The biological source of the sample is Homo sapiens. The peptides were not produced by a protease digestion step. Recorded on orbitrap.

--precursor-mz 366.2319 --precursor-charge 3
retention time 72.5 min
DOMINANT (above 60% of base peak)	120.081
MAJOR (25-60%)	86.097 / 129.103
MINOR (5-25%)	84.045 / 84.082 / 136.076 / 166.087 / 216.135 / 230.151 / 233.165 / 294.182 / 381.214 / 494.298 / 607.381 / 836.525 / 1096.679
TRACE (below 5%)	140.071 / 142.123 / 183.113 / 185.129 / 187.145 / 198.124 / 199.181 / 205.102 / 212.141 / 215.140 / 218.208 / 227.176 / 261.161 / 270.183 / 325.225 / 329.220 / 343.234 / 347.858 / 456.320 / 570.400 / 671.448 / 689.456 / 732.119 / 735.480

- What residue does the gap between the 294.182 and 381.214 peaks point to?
  Here the gap is 87.032, a match for serine (S) with its residue mass of 87.032.

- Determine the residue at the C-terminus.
  Phenylalanine, symbol F.

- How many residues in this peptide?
  The peptide has 9 residues.

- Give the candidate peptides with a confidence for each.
  FITKIISKF (99%)

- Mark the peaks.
  imm(K-NH3) at 84.08 | imm(L/I) at 86.10 | imm(F) at 120.08 | y1 at 166.09 | internal-IT-CO at 187.15 | internal-SK-H2O at 198.12 | internal-II-CO at 199.18 | internal-TK-H2O at 212.14 | internal-IT at 215.14 | internal-SK at 216.14 | internal-II at 227.18 | internal-TK at 230.15 | a2 at 233.17 | b2 at 261.16 | y2 at 294.18 | internal-ITK-H2O at 325.23 | internal-ISK at 329.22 | internal-ITK at 343.23 | y3 at 381.21 | internal-ITKI at 456.32 | y4 at 494.30 | y5 at 607.38 | y6 at 735.48 | y7 at 836.53 | precursor at 1096.68

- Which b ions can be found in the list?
  b2.

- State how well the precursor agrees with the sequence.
  The theoretical m/z is 366.2303, which gives an error of +4.2 ppm.